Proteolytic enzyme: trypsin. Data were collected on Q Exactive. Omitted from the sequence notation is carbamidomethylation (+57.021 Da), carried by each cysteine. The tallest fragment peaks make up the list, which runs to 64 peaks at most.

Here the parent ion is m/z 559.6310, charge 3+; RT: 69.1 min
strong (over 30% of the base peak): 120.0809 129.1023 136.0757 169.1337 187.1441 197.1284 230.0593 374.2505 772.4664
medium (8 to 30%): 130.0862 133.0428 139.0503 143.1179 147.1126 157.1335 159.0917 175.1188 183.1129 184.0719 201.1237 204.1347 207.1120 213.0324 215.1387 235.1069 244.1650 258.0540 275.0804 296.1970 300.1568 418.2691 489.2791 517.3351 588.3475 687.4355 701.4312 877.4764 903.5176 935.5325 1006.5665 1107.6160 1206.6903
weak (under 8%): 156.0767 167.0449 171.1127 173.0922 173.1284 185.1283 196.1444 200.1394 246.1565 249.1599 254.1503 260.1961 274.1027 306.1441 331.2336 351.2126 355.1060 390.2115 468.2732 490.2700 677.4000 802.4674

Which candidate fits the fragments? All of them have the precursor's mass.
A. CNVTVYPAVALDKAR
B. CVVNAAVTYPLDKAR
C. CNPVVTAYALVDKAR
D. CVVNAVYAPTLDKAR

The answer is C, CNPVVTAYALVDKAR.

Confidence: 99%
Explained peaks: {"133.0428": "a1+", "136.0757": "imm. Y", "175.1188": "y1+", "246.1565": "y2+", "258.0540": "b2-NH3+", "275.0804": "b2+", "296.1970": "PVV internal", "306.1441": "AYA internal", "355.1060": "b3-NH3+", "374.2505": "y3+", "468.2732": "y8++", "489.2791": "y4+", "588.3475": "y5+", "701.4312": "y6+", "772.4664": "y7+", "935.5325": "y8+", "1006.5665": "y9+", "1107.6160": "y10+", "1206.6903": "y11+"}